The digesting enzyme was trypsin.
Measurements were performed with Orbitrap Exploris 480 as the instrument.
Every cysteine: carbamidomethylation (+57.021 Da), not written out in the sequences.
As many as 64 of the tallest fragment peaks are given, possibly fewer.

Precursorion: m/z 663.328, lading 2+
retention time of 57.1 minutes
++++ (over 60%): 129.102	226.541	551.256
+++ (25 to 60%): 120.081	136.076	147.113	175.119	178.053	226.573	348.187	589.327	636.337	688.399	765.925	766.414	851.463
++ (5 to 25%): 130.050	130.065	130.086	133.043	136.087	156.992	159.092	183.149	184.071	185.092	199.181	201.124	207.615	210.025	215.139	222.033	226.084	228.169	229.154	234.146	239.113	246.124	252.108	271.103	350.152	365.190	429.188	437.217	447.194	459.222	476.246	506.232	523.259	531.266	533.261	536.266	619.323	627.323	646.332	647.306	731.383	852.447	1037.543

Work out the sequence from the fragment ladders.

Precursor at m/z 663.328 and 2+, hence neutral mass 1324.641 Da.

From the C-terminus, the y series, with water plus one proton (19.018) as its origin:
y1 147.113: +128.095 = K
y2 234.146: +87.033 = S
y3 348.187: +114.041 = N
y4 476.246: +128.059 = Q
y5 589.327: +113.081 = L/I
y6 688.399: +99.072 = V
y7 851.463: +163.064 = Y
y8 1037.543: +186.080 = W
From: last y ion; to: whole peptide (MH+); difference: 288.11 = a gap that could be C(+57.02) + K, or C(+57.02) + Q

Partial sequence: <gap 288.11>WYVLQNSK. Each L may be isoleucine.

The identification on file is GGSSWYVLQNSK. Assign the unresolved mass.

- GGSS: calculated 288.107, observed 288.11
Peptide mass: 1324.641 Da (calculated).

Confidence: 99%
Interpreted peaks: [(147.113, "y1"), (234.146, "y2"), (348.187, "y3"), (476.246, "y4"), (589.327, "y5"), (688.399, "y6"), (851.463, "y7"), (1037.543, "y8"), (129.102, "y1-H2O"), (130.086, "y1-NH3"), (459.222, "y4-NH3"), (184.071, "b3-H2O"), (271.103, "b4-H2O"), (136.076, "imm Y"), (159.092, "imm W")]